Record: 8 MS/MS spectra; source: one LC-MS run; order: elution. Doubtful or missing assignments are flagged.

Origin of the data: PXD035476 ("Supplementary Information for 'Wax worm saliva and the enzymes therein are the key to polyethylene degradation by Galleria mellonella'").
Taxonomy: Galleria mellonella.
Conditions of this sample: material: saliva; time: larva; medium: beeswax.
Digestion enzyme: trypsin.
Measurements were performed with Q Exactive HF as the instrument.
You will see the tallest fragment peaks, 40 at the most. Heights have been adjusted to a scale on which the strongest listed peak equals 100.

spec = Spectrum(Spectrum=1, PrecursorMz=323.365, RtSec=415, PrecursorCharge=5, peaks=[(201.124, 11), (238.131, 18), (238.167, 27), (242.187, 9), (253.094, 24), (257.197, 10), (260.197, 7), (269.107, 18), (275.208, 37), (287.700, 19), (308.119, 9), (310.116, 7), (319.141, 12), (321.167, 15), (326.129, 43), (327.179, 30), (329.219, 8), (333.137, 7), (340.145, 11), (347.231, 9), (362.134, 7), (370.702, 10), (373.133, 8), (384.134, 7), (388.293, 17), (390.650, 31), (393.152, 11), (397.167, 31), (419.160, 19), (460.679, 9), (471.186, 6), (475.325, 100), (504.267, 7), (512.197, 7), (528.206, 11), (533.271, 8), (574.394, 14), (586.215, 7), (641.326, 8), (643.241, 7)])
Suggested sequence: GHMAMHDGTTVSLKK
Match confidence: 99%
Lower-ranked matches: none close
Formula: C67H113N21O21S2 | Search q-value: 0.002 | Observed mass: 1611.789 Da
Assigned peaks: 475.33 -> y4, 326.13 -> b3, 275.21 -> y2, 390.65 -> b7^2, 397.17 -> b4, 238.17 -> y4^2, 253.09 -> internal HD, 287.70 -> y5^2, 419.16 -> b8^2, 269.11 -> internal HM, 388.29 -> y3, 574.39 -> y5, 340.15 -> internal HMA, 528.21 -> b5, 201.12 -> internal TV, 257.20 -> y2-18, 242.19 -> internal LK, 460.68 -> b9-18^2, 308.12 -> b3-18, 329.22 -> y6-18^2, 333.14 -> b6^2, 310.12 -> internal HDG, 384.13 -> internal MHD, 471.19 -> internal HMAM

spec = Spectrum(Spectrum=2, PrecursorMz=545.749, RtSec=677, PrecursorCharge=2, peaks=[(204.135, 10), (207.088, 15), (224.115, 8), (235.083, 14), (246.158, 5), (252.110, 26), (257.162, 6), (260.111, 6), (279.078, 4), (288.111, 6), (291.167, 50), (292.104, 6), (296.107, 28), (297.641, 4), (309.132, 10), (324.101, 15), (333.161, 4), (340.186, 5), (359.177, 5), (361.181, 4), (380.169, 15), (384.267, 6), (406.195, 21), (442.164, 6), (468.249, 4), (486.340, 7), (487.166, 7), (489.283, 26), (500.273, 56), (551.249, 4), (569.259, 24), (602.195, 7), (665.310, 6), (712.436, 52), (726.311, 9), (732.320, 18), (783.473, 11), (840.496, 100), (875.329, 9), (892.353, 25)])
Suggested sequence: none found
Observed mass: 1089.483 Da

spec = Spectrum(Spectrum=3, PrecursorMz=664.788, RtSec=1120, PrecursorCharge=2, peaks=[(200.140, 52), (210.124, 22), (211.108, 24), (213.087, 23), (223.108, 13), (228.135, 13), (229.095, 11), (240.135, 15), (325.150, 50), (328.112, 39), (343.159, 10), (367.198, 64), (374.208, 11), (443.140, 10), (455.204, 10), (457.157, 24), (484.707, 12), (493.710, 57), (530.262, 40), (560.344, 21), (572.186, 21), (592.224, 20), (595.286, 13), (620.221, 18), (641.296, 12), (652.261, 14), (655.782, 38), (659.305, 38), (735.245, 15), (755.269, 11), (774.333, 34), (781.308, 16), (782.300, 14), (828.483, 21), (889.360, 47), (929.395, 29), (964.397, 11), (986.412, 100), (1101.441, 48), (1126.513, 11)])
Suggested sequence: not identified
Observed mass: 1327.561 Da

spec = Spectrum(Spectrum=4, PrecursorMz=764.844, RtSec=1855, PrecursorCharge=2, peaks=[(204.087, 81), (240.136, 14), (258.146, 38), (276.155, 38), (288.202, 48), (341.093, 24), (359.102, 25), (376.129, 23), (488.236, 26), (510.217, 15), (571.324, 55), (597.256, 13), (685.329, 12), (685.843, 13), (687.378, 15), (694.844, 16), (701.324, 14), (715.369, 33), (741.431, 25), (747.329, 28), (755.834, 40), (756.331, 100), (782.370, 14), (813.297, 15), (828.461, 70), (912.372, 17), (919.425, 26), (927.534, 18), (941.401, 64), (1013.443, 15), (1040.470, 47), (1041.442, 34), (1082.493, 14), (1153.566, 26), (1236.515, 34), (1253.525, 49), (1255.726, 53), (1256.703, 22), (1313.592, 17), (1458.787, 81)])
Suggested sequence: QSC(+57.02)IVGTWSPDEK + a sodium ion in place of a proton (+21.982 Da) (site open)
Match confidence: 90%
Lower-ranked matches: none close
Observed mass: 1527.673 Da
Assigned peaks: 756.33 -> precursor-17^2, 941.40 -> y8, 1253.53 -> b11, 1040.47 -> y9, 755.83 -> precursor-18^2, 258.15 -> y2-18, 276.16 -> y2, 1236.52 -> b11-17, 1153.57 -> y10, 359.10 -> b3-17, 376.13 -> b3, 1313.59 -> y11, 510.22 -> y4, 597.26 -> y5

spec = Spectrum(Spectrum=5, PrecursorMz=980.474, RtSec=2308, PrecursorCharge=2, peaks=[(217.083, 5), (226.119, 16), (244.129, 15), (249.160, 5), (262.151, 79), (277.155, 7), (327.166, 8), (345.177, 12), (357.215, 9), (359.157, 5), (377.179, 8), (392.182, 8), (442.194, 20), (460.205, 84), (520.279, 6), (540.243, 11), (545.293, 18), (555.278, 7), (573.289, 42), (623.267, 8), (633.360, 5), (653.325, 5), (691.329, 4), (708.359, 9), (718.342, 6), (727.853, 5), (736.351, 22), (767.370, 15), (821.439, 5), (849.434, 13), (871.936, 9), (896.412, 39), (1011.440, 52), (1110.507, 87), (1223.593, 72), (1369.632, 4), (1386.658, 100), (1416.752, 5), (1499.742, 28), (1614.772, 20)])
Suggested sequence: TDKDIYIVDENIYDSR at M+1
Match confidence: 99%
Lower-ranked matches: none close
Formula: C85H131N21O32 | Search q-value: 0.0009 | Observed mass: 1958.933 Da (M+1 peak)
Assigned peaks: 1386.66 -> y11, 1110.51 -> y9, 460.21 -> b4, 262.15 -> y2, 1223.59 -> y10, 1011.44 -> y8, 573.29 -> b5, 896.41 -> y7, 1499.74 -> y12, 736.35 -> b6, 442.19 -> b4-18, 1614.77 -> y13, 545.29 -> a5, 767.37 -> y6, 244.13 -> internal DK, 849.43 -> b7, 345.18 -> b3, 540.24 -> y4, 708.36 -> a6, 357.22 -> internal KDI, 871.94 -> y14^2, 327.17 -> b3-18, 377.18 -> y3, 392.18 -> internal DIY, 555.28 -> b5-18, 277.16 -> internal IY, 718.34 -> b6-18, 520.28 -> internal KDIY, 653.33 -> y5, 217.08 -> b2, 821.44 -> a7, 359.16 -> internal DKD, 249.16 -> internal IY-28, 1369.63 -> y11-17

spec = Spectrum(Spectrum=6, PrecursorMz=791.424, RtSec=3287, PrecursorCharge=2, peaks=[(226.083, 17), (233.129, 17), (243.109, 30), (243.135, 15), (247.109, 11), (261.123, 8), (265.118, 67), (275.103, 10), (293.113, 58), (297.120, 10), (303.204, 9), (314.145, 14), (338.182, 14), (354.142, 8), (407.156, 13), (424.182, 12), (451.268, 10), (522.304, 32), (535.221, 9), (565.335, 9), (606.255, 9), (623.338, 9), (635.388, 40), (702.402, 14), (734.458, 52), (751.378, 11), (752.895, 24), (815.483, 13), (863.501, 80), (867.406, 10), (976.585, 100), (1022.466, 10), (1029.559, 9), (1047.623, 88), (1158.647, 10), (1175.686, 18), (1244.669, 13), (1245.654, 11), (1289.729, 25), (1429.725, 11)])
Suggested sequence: YENQALEVIALYR
Match confidence: 99%
Lower-ranked matches: none close
Formula: C72H112N18O22 | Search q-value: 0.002 | Observed mass: 1580.833 Da
Assigned peaks: 976.59 -> y8, 1047.62 -> y9, 863.50 -> y7, 265.12 -> a2, 293.11 -> b2, 734.46 -> y6, 635.39 -> y5, 522.30 -> y4, 243.11 -> internal NQ, 1289.73 -> y11, 1175.69 -> y10, 243.14 -> internal LE, 338.18 -> y2, 314.15 -> internal NQA, 1244.67 -> b11, 407.16 -> b3, 451.27 -> y3, 275.10 -> b2-18, 1158.65 -> y10-17, 535.22 -> b4, 606.26 -> b5

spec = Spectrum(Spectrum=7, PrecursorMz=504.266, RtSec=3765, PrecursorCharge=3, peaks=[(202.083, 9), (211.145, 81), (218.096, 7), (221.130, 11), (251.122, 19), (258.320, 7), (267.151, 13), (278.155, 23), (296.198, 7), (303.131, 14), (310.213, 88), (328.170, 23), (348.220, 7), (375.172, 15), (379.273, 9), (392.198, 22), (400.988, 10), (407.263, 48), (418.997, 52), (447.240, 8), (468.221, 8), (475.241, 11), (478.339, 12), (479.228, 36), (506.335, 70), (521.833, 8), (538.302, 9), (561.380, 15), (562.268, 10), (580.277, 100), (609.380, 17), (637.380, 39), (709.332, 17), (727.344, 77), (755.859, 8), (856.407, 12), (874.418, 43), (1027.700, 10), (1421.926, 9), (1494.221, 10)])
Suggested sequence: PIVPVMFFTSNMK
Match confidence: 99%
Lower-ranked matches: none close
Formula: C71H111N15O17S2 | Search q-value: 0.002 | Observed mass: 1509.776 Da
Assigned peaks: 580.28 -> y5, 310.21 -> b3, 211.15 -> b2, 727.34 -> y6, 506.34 -> b5, 407.26 -> b4, 874.42 -> y7, 637.38 -> b6, 479.23 -> y4, 278.16 -> y2, 328.17 -> internal PVM, 392.20 -> y3, 709.33 -> y6-18, 609.38 -> a6, 375.17 -> y3-17, 303.13 -> internal TSN, 478.34 -> a5, 856.41 -> y7-18, 475.24 -> internal PVMF, 562.27 -> y5-18, 202.08 -> internal SN, 379.27 -> a4, 296.20 -> internal VPV

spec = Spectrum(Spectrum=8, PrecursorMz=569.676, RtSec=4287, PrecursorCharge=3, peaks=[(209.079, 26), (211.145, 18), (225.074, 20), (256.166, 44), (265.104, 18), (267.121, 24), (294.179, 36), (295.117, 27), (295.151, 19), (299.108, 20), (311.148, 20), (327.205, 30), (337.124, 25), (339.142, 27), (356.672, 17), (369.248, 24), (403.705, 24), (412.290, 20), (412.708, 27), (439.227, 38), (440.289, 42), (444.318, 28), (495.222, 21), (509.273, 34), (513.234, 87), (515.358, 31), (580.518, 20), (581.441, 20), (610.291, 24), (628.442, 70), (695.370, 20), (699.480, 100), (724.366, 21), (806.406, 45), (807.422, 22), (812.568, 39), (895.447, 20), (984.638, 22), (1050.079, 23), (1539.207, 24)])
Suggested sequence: PAEQSPLTALALAALIK
Match confidence: 99%
Lower-ranked matches: none close
Formula: C78H135N19O23 | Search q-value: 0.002 | Observed mass: 1706.006 Da
Assigned peaks: 699.48 -> y7, 513.23 -> b5, 628.44 -> y6, 806.41 -> b8-18, 256.17 -> internal ALA, 812.57 -> y8, 515.36 -> y5, 327.21 -> internal ALAA, 444.32 -> y4, 610.29 -> b6, 984.64 -> y10, 495.22 -> b5-18, 895.45 -> b9, 211.15 -> internal PL